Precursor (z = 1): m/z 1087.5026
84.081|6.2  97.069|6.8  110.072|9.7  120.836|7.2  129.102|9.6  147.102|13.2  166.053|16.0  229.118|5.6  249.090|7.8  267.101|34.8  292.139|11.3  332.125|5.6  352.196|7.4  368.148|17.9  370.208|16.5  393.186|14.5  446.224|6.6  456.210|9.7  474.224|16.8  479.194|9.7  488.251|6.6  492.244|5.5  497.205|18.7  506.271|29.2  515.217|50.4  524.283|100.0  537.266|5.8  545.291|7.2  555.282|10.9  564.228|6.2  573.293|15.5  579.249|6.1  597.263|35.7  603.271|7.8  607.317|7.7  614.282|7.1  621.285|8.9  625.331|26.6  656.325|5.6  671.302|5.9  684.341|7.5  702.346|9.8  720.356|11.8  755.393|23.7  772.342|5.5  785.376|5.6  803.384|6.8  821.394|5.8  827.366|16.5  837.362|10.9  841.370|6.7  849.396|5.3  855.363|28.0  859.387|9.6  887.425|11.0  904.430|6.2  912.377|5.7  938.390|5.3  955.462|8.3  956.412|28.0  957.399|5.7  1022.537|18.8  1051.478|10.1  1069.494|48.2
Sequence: VESTGVFTTM[Oxidation] (very strong)
Modified residues: oxidation on M10
Molecular formula: C46H74N10O18S
Calculated monoisotopic mass: 1086.4903 Da
Precursor error: +4.6 ppm
Intensity explained: 37%
Bond coverage: 7 of 9
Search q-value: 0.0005
Protein: Glyceraldehyde-3-phosphate dehydrogenase (GAPDH, P04406)
Residues: 96-105
Species: Homo sapiens
Peak labels: {"166.053": "y1", "229.118": "b2", "249.090": "y2-H2O", "267.101": "y2", "368.148": "y3", "446.224": "a5", "456.210": "b5-H2O", "474.224": "b5", "497.205": "y4-H2O", "515.217": "y4", "545.291": "a6", "555.282": "b6-H2O", "573.293": "b6", "614.282": "y5", "671.302": "y6", "702.346": "b7-H2O", "720.356": "b7", "803.384": "b8-H2O", "821.394": "b8", "841.370": "y8-H2O", "859.387": "y8", "904.430": "b9-H2O", "1069.494": "p-H2O"}

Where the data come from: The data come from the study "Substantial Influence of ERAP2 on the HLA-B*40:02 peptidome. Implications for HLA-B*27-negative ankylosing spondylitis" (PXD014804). Species sampled: Homo sapiens. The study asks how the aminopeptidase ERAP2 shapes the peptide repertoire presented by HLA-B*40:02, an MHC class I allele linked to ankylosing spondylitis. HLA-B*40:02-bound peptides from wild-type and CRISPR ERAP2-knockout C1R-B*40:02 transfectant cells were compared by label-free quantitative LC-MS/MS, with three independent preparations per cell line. Experimental condition: strain: HMy2.C1R transfected with HLA-B*40:02; material: B lymphoblastoid cells; extract: HLA class I-bound peptides (W6/32 immunoaffinity, acid elution). Prep note: protease digestion skipped. Acquisition details: instrument Q Exactive, fragmentation HCD.